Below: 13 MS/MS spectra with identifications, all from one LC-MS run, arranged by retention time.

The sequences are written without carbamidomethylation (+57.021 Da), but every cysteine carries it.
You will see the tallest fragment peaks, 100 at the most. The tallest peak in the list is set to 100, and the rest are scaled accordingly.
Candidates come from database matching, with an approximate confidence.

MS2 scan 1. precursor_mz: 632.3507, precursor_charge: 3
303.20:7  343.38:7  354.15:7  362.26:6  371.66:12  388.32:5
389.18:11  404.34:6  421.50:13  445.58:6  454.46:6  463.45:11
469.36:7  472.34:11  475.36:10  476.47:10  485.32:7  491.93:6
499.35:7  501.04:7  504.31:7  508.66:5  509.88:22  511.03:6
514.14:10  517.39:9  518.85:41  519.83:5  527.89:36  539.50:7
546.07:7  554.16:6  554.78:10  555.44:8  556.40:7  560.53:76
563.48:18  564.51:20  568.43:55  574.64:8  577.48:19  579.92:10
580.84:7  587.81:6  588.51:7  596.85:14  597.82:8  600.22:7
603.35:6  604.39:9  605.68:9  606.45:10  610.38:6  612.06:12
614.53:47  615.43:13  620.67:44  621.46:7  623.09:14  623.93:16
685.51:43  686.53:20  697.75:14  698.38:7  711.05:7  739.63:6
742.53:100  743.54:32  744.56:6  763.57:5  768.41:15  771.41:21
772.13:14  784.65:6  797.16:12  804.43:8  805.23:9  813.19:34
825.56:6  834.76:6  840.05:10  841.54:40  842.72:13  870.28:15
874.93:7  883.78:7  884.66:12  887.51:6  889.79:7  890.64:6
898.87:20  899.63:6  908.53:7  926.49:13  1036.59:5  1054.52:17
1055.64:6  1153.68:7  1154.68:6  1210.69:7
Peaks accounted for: 362.26 -> y3, 421.50 -> y8^2, 475.36 -> y4, 476.47 -> y9-H2O^2, 485.32 -> y9^2, 518.85 -> b10-H2O^2, 527.89 -> b10^2, 555.44 -> y11-H2O^2, 564.51 -> y11^2, 568.43 -> b11-H2O^2, 577.48 -> b11^2, 588.51 -> y5, 596.85 -> b12-H2O^2, 685.51 -> y6, 711.05 -> b14^2, 742.53 -> y7, 743.54 -> y7 iso1, 768.41 -> b7, 813.19 -> y15^2, 825.56 -> b8, 841.54 -> y8, 842.72 -> y8 iso1, 870.28 -> y16^2, 898.87 -> y17^2, 926.49 -> b9, 1054.52 -> b10, 1055.64 -> b10 iso1, 1153.68 -> b11, 1154.68 -> b11 iso1, 1210.69 -> b12
Best candidate: VGNPREDGTQVGPIISKK [0.99]
PTMs: none | Matched intensity: 45% | Backbone bonds with an ion: 12 of 17 | Precursor neutral mass: 1894.030 Da | Residues the ladder does not order: P4-D7, S16-K18

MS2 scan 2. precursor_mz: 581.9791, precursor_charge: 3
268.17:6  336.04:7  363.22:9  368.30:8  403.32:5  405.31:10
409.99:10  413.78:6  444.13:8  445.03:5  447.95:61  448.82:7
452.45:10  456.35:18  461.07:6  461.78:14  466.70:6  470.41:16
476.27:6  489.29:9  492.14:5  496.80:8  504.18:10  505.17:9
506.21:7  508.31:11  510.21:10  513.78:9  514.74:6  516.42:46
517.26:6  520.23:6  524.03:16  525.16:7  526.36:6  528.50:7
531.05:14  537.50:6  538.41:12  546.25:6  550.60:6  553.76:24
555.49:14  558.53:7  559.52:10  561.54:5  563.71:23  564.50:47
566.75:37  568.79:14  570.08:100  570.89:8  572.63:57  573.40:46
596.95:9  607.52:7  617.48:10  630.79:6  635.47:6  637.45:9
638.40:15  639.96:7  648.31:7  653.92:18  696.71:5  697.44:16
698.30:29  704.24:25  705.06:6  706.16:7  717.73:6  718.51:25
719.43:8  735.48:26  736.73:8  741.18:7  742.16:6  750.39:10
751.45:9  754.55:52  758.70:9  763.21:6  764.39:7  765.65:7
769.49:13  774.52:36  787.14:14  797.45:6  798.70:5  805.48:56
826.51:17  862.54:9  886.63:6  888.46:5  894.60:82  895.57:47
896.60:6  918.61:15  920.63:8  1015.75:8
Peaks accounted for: 403.32 -> y7^2, 470.41 -> b8^2, 489.29 -> y4, 513.78 -> b9^2, 524.03 -> y9^2, 555.49 -> b10-H2O^2, 564.50 -> b10^2, 617.48 -> y5, 698.30 -> b6, 718.51 -> y6, 719.43 -> y6 iso1, 805.48 -> y7, 826.51 -> b7, 918.61 -> y8
Best candidate: VKDNLQQISTQINDK [0.99]
PTMs: none | Matched intensity: 18% | Backbone bonds with an ion: 6 of 14 | Precursor neutral mass: 1742.915 Da | Residues the ladder does not order: V1-Q6, I12-K15

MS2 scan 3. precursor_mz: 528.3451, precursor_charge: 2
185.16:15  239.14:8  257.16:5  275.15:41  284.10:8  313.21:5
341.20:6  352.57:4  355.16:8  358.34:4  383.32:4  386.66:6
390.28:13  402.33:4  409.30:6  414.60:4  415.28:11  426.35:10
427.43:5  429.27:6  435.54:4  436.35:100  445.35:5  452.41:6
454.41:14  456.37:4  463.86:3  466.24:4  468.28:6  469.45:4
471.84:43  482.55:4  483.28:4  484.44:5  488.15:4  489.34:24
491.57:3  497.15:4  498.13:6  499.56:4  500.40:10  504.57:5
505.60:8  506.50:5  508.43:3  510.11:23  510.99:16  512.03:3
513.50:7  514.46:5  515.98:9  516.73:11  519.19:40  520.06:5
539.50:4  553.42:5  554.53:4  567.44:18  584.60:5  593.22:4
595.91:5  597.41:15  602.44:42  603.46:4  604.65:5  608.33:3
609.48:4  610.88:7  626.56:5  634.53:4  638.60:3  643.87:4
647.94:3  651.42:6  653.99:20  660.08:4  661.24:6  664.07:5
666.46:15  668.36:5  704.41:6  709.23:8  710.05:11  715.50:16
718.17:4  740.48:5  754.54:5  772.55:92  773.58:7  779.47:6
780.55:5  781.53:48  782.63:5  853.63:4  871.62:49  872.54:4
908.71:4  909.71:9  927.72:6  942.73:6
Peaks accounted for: 185.16 -> b2, 275.15 -> y2, 284.10 -> b3, 341.20 -> b4, 390.28 -> y3, 426.35 -> a5, 436.35 -> y8^2 or b5-H2O, 454.41 -> b5, 471.84 -> y9^2, 489.34 -> y4, 519.19 -> parent-H2O^2, 567.44 -> b6, 602.44 -> y5, 603.46 -> y5 iso1, 666.46 -> b7, 715.50 -> y6, 754.54 -> y7-H2O, 772.55 -> y7, 773.58 -> y7 iso1, 781.53 -> b8, 782.63 -> b8 iso1, 853.63 -> y8-H2O, 871.62 -> y8, 872.54 -> y8 iso1, 909.71 -> b9, 942.73 -> y9
Best candidate: LAVGLLVDKK [0.99]
PTMs: none | Matched intensity: 59% | Backbone bonds with an ion: 9 of 9 | Precursor neutral mass: 1054.676 Da | Residues the ladder does not order: none

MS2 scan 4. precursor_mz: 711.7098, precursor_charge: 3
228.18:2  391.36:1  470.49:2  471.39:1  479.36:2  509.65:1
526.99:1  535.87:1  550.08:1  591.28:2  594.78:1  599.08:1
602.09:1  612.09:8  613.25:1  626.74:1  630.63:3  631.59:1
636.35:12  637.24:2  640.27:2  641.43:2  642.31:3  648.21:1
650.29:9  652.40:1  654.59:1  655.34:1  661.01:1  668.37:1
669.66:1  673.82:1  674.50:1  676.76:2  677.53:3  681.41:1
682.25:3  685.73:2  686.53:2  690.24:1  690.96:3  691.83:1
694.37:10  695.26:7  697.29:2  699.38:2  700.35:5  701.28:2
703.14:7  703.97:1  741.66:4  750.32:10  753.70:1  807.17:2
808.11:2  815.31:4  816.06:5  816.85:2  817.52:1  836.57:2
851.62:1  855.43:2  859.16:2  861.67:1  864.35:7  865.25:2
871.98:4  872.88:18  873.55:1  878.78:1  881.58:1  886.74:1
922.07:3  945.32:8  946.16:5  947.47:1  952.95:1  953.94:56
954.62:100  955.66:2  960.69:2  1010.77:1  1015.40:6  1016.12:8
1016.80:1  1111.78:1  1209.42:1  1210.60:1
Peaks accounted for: 228.18 -> b2, 470.49 -> y8^2, 636.35 -> y16^3, 641.43 -> y11^2, 690.96 -> y12^2, 871.98 -> y15^2, 945.32 -> y16-NH3^2, 953.94 -> y16^2
Best candidate: NIYNM[Oxidation]TVTQIPTNKPVQR [0.95]
PTMs: oxidation on M5 | Matched intensity: 22% | Backbone bonds with an ion: 5 of 17 | Precursor neutral mass: 2132.108 Da | Residues the ladder does not order: N1-I2, N4-T6, T8-I10, P11-R18

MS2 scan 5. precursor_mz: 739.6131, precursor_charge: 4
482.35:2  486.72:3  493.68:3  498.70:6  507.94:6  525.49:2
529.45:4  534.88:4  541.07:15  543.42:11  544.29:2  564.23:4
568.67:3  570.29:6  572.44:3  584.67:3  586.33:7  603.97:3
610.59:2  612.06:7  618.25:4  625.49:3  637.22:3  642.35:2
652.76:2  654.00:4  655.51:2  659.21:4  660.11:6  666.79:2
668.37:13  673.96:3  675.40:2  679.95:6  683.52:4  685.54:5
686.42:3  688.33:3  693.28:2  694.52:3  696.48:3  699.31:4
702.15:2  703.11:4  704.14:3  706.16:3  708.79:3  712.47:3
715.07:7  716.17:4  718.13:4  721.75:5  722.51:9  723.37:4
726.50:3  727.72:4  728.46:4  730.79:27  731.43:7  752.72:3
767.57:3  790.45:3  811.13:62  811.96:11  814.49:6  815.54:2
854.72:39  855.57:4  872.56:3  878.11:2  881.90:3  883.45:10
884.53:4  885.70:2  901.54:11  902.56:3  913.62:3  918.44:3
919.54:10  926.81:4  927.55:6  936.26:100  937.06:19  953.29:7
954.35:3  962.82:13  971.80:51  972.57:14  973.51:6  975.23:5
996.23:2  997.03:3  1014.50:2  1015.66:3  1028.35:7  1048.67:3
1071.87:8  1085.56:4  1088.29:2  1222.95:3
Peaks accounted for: 541.07 -> y14^3, 543.42 -> b10^2, 668.37 -> b12^2, 811.13 -> y14^2, 814.49 -> b7, 815.54 -> b7 iso1, 854.72 -> y15^2, 883.45 -> b8-H2O, 901.54 -> b8, 902.56 -> b8 iso1, 919.54 -> y24^3, 936.26 -> y16^2, 962.82 -> y17-H2O^2 or y17-NH3^2, 971.80 -> y17^2, 1071.87 -> y19^2, 1085.56 -> b10
Best candidate: VTNKEELSLAYSPGVAEPCKDIYEDK [0.99]
PTMs: only the fixed ones | Matched intensity: 49% | Backbone bonds with an ion: 7 of 25 | Precursor neutral mass: 2954.423 Da | Residues the ladder does not order: V1-T2, N3-L7, P13-K26

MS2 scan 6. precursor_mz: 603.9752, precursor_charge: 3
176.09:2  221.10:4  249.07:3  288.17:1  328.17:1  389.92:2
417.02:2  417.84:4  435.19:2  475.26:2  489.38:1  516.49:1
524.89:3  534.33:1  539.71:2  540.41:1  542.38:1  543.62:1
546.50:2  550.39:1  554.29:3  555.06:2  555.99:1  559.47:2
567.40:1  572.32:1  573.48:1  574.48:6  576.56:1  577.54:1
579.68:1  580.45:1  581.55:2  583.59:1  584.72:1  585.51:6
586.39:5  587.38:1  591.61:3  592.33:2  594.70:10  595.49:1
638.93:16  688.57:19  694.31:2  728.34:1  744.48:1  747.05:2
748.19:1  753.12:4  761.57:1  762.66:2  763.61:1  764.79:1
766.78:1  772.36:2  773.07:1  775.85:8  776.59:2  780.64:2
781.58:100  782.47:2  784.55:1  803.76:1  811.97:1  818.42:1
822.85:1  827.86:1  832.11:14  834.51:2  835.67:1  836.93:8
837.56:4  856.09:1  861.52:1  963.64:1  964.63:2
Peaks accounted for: 221.10 -> a2, 249.07 -> b2, 417.84 -> y8^2, 435.19 -> b4, 524.89 -> y10^2, 574.48 -> y11^2, 638.93 -> y12^2, 688.57 -> y13^2 or b13-H2O^2, 753.12 -> y14^2, 781.58 -> y15^2, 832.11 -> y16^2, 834.51 -> y8, 835.67 -> y8 iso1
Best candidate: FTGEVEVVDGGFRVNGK [0.99]
PTMs: none | Matched intensity: 58% | Backbone bonds with an ion: 8 of 16 | Precursor neutral mass: 1808.904 Da | Residues the ladder does not order: V8-D9, G10-K17

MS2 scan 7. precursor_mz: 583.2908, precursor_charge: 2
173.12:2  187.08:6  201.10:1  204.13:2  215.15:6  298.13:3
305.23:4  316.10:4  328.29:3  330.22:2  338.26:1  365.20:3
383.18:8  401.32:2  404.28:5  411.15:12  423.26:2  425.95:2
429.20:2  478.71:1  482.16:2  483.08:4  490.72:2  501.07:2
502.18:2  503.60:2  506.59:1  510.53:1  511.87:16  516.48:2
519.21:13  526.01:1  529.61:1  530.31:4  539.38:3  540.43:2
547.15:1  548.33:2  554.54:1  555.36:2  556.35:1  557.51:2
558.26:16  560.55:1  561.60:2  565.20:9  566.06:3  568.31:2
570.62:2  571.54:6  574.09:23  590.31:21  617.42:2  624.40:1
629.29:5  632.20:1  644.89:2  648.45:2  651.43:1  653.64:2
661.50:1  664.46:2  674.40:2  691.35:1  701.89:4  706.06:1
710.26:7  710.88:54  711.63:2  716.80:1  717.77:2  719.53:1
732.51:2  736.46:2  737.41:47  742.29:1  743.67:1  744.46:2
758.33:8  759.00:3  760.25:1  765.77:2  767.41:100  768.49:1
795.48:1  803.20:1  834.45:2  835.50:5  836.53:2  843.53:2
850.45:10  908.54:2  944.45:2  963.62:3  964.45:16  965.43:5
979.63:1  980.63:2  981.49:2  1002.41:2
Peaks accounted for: 204.13 -> y2, 298.13 -> b3-H2O, 305.23 -> y3, 316.10 -> b3, 404.28 -> y4, 411.15 -> b4-H2O, 429.20 -> b4, 502.18 -> y5-NH3, 519.21 -> y5, 558.26 -> b5-H2O, 574.09 -> parent-H2O^2, 590.31 -> y6, 629.29 -> b6-H2O, 737.41 -> y7, 850.45 -> y8, 944.45 -> b9-H2O
Best candidate: EGEIFADVTGK [0.99]
PTMs: none | Matched intensity: 31% | Backbone bonds with an ion: 7 of 10 | Precursor neutral mass: 1164.567 Da | Residues the ladder does not order: E1-E3, G10-K11

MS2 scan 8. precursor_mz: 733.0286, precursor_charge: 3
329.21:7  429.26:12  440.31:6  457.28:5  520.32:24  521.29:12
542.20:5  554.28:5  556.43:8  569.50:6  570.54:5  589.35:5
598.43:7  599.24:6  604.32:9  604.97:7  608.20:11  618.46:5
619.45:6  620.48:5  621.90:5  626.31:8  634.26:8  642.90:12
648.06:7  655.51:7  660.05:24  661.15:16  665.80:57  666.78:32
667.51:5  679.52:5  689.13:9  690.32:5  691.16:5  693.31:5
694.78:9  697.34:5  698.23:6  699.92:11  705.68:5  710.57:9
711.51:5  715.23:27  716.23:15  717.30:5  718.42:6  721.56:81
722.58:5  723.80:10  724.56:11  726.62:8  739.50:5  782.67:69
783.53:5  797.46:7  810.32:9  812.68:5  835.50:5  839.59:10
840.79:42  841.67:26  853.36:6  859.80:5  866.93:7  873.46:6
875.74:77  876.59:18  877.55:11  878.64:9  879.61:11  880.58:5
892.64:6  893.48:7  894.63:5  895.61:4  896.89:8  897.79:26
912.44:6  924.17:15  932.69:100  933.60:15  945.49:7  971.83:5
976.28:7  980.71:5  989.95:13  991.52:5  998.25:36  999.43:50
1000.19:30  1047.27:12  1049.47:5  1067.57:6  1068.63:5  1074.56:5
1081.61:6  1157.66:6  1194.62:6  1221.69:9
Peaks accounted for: 429.26 -> y4, 604.32 -> y11^2, 634.26 -> b5, 665.80 -> y17^3, 679.52 -> y6, 782.67 -> y14^2, 875.74 -> y15^2, 932.69 -> y16^2, 998.25 -> y17^2
Best candidate: DSMNWNEITQGIEHIPGKK [0.99]
PTMs: none | Matched intensity: 28% | Backbone bonds with an ion: 7 of 18 | Precursor neutral mass: 2196.064 Da | Residues the ladder does not order: D1-S2, N6-I8, T9-E13, H14-I15, P16-K19

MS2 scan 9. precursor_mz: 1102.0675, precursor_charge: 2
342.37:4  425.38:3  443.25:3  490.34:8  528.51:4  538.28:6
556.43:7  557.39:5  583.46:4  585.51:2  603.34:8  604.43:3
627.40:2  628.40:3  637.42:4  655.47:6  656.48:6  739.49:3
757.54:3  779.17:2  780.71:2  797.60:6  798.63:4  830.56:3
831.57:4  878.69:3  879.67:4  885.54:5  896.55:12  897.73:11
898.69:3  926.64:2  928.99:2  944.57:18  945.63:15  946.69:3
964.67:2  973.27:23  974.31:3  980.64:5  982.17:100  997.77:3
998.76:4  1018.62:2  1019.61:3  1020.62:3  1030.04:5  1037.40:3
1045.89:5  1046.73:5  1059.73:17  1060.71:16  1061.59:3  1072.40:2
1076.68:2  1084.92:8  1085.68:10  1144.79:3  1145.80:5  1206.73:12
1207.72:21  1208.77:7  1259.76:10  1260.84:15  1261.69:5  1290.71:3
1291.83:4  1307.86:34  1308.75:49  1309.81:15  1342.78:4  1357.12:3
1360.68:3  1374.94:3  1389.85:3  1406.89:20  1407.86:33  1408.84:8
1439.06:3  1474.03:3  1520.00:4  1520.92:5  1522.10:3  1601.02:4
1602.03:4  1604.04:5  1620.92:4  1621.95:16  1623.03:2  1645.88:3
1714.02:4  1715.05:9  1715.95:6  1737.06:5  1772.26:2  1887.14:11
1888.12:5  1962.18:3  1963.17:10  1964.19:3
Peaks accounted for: 490.34 -> y5, 583.46 -> b5, 585.51 -> y6-H2O, 603.34 -> y6, 604.43 -> y6 iso1, 780.71 -> b7-NH3, 797.60 -> b7, 830.56 -> y9, 878.69 -> b8-H2O, 879.67 -> b8-NH3, 896.55 -> b8, 926.64 -> y10-H2O, 944.57 -> y10, 980.64 -> b9-NH3, 997.77 -> b9, 1059.73 -> y11, 1144.79 -> b10, 1206.73 -> y12, 1259.76 -> b11, 1290.71 -> y13-NH3, 1307.86 -> y13, 1389.85 -> y14-NH3, 1406.89 -> y14, 1520.00 -> y15, 1520.92 -> y15 iso1, 1601.02 -> b15, 1602.03 -> b15 iso1, 1620.92 -> y16, 1714.02 -> b16, 1962.18 -> y19
Best candidate: LKPEDTIVTFDNGGIIGDGNK [0.99]
PTMs: none | Matched intensity: 27% | Backbone bonds with an ion: 11 of 20 | Precursor neutral mass: 2202.120 Da | Residues the ladder does not order: L1-K2, P3-D5, G13-I15, G17-K21

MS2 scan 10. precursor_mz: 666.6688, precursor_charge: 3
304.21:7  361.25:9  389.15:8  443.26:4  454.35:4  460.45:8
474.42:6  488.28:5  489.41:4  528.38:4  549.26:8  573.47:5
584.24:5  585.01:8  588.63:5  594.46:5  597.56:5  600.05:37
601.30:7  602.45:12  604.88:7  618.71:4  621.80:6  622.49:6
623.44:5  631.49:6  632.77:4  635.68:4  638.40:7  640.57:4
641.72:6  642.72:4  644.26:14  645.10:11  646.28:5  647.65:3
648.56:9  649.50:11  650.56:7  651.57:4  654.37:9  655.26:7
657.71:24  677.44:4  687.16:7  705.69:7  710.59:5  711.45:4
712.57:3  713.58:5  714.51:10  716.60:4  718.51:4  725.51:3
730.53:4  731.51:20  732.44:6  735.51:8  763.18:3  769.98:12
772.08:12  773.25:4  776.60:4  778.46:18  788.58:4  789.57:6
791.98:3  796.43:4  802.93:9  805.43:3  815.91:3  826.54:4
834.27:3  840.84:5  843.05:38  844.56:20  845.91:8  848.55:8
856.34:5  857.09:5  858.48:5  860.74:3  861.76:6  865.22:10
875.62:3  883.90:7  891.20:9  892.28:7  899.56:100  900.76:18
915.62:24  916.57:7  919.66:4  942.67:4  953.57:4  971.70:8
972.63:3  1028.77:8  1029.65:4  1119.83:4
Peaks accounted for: 443.26 -> b4, 549.26 -> y4, 600.05 -> y14^3, 677.44 -> y5, 714.51 -> y11^2, 778.46 -> y12^2, 843.05 -> y13^2, 899.56 -> y14^2
Best candidate: SILEQQMIHQLQQMDR [0.99]
PTMs: none | Matched intensity: 26% | Backbone bonds with an ion: 6 of 15 | Precursor neutral mass: 1996.985 Da | Residues the ladder does not order: S1-I2, Q6-L11, Q13-R16

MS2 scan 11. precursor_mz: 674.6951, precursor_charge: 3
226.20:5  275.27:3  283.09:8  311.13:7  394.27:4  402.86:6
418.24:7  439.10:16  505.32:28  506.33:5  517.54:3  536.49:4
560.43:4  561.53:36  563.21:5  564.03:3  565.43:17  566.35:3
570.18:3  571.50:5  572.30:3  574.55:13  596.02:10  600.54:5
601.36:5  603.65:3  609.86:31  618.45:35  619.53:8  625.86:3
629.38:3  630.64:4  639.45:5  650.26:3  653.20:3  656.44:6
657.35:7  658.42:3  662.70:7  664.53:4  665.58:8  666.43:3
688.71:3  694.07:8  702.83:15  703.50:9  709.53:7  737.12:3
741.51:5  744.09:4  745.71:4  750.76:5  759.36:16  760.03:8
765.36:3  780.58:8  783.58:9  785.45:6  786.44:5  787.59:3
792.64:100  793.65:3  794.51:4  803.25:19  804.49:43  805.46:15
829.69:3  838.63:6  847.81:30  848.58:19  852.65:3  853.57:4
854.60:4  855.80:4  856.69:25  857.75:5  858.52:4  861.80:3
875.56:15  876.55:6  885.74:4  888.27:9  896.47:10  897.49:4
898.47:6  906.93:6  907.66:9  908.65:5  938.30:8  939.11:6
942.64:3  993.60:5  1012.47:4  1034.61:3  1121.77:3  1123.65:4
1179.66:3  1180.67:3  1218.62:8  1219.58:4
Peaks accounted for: 283.09 -> a2, 311.13 -> b2, 418.24 -> y4, 439.10 -> b3, 505.32 -> y5, 506.33 -> y5 iso1, 565.43 -> b10-H2O^2 or y16-H2O^3, 574.55 -> b10^2, 609.86 -> b11^2, 618.45 -> y6, 619.53 -> y6 iso1, 702.83 -> b12^2, 759.36 -> b13^2, 783.58 -> y15-H2O^2, 792.64 -> y15^2, 803.25 -> b14^2, 804.49 -> y7, 805.46 -> y7 iso1, 856.69 -> y16^2, 875.56 -> y8, 876.55 -> y8 iso1, 888.27 -> b16^2, 1034.61 -> b9, 1218.62 -> b11, 1219.58 -> b11 iso1
Best candidate: FYQPKPGTDLAWLSAVTK [0.99]
PTMs: none | Matched intensity: 52% | Backbone bonds with an ion: 9 of 17 | Precursor neutral mass: 2021.063 Da | Residues the ladder does not order: F1-Y2, P4-D9, A15-V16, T17-K18

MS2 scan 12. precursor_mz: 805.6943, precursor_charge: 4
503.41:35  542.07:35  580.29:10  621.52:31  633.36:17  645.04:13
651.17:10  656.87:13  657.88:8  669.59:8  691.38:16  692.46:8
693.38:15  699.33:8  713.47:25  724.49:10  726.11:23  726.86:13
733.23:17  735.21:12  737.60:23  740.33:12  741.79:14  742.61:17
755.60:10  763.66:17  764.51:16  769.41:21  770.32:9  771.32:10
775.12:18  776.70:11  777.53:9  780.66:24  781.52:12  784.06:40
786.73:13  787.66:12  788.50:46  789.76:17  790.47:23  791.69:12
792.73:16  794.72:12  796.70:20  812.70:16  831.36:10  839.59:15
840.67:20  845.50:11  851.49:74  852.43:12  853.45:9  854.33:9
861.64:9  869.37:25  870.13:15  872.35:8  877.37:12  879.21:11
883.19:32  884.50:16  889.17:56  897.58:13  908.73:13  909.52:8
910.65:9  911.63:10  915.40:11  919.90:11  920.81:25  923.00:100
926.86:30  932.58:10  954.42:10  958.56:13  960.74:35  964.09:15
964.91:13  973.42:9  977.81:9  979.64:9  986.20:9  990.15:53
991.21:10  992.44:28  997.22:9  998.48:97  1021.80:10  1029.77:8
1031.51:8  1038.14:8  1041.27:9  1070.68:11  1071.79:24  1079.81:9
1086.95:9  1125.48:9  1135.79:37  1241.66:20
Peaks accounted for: 542.07 -> y15^3, 621.52 -> y11^2, 699.33 -> y19^3, 851.49 -> y23^3, 889.17 -> y24^3 or b16-H2O^2, 897.58 -> b8, 960.74 -> y8, 990.15 -> b18^2, 1031.51 -> y9, 1241.66 -> y11
Best candidate: VETILIDLIDKQTNPTIAPLAGSHEVYIR [0.99]
PTMs: none | Matched intensity: 18% | Backbone bonds with an ion: 7 of 28 | Precursor neutral mass: 3218.748 Da | Residues the ladder does not order: V1-I6, D7-L8, I9-D10, K11-N14, P15-A18, P19-L20, G22-R29

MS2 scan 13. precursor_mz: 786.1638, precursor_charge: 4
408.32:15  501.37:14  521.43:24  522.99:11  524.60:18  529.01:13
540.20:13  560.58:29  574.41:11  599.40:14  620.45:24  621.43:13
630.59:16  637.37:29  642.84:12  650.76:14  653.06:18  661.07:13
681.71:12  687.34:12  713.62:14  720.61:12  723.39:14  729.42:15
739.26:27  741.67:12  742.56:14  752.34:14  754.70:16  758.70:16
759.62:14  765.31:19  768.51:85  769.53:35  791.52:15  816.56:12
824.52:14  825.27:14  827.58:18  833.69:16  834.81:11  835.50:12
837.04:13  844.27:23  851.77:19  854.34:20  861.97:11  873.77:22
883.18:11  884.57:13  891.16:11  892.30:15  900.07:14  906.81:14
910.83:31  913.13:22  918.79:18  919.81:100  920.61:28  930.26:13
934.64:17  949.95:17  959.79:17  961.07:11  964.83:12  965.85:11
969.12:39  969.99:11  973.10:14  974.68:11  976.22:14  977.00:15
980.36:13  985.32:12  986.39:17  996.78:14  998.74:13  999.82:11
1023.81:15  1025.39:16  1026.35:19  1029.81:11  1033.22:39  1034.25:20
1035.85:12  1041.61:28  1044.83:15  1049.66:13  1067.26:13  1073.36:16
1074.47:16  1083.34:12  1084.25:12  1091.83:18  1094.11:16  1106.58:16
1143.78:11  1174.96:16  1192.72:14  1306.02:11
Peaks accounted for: 408.32 -> y3, 521.43 -> y4, 524.60 -> b5, 739.26 -> y14^2, 833.69 -> b15^2 or b8-H2O, 851.77 -> b8, 854.34 -> y16^2, 919.81 -> y8 or y17^2, 964.83 -> b9, 969.12 -> y18^2, 1026.35 -> b19^2, 1033.22 -> y19^2, 1091.83 -> y10, 1192.72 -> y11, 1306.02 -> y12
Best candidate: ANPQILTLLLQVMDDGNLTDGQGNVINFK [0.99]
PTMs: none | Matched intensity: 22% | Backbone bonds with an ion: 12 of 28 | Precursor neutral mass: 3140.626 Da | Residues the ladder does not order: A1-I5, L6-L8, V12-M13, G16-N17, D20-V25, N27-K29

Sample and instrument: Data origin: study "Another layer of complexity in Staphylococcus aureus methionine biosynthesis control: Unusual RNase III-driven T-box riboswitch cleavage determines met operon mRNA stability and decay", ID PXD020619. Sample from Staphylococcus aureus subsp. aureus str. Newman. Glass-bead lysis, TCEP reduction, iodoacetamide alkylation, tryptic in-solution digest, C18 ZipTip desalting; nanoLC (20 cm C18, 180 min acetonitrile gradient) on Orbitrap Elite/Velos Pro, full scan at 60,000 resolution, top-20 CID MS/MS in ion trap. The protease used was trypsin. Fragmentation type: CID. Low-resolution MS/MS; allow 0.5 m/z on fragment masses.